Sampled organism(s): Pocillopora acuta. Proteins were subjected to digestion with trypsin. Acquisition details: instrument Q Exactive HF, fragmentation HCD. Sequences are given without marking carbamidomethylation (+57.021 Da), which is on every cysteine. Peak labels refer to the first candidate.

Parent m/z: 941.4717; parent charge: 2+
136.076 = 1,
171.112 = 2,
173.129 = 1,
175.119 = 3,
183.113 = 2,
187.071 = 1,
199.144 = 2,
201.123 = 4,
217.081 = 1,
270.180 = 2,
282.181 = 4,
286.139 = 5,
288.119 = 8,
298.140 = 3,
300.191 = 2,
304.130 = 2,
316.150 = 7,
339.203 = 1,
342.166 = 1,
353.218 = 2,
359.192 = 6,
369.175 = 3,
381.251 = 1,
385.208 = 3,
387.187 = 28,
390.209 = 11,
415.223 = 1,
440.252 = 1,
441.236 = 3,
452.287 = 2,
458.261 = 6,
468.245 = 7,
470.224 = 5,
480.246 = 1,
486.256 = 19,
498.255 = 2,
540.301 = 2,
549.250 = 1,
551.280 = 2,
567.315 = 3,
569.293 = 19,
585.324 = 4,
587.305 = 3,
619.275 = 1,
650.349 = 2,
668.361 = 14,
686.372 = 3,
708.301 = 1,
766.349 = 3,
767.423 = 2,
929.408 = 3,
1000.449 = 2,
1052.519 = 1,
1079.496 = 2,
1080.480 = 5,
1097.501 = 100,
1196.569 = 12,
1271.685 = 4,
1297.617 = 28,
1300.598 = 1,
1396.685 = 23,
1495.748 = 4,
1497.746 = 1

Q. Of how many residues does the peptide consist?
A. 17 residues in total.

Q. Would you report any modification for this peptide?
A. Modifications to report: none.

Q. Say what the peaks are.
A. 136.076 -> imm Y; 171.112 -> int. AV; 173.129 -> a2+; 175.119 -> y1+; 183.113 -> b2-H2O+; 187.071 -> int. DA; 199.144 -> int. VV; 201.123 -> b2+; 217.081 -> int. TD; 270.180 -> int. AVV; 282.181 -> int. VVT-H2O; 286.139 -> int. DAV; 288.119 -> int. TDA; 298.140 -> b3-H2O+; 300.191 -> int. VVT; 316.150 -> b3+; 359.192 -> a4+; 369.175 -> b4-H2O+; 385.208 -> int. DAVV; 387.187 -> b4+; 390.209 -> y3+; 458.261 -> a5+; 468.245 -> b5-H2O+; 486.256 -> b5+; 549.250 -> y9++; 567.315 -> b6-H2O+; 585.324 -> b6+; 619.275 -> y5+; 668.361 -> b7-H2O+; 686.372 -> b7+; 708.301 -> int. PAYFND; 766.349 -> y6+; 767.423 -> b8-H2O+; 929.408 -> y7+; 1000.449 -> y8+; 1079.496 -> y9-H2O+; 1080.480 -> y9-NH3+; 1097.501 -> y9+; 1196.569 -> y10+; 1297.617 -> y11+; 1396.685 -> y12+; 1495.748 -> y13+

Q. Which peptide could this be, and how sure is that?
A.
  VTDAVVTVPAYFNDSQR [0.99]

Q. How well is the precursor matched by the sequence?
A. theoretical_mz=941.4707; error=+1.1 ppm.

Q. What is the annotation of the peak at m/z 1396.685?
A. You are looking at y12+ at m/z 1396.685, which corresponds to the last 12 residues (VTVPAYFNDSQR), charge 1+.

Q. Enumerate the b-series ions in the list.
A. b2, b3, b4, b5, b6 and b7.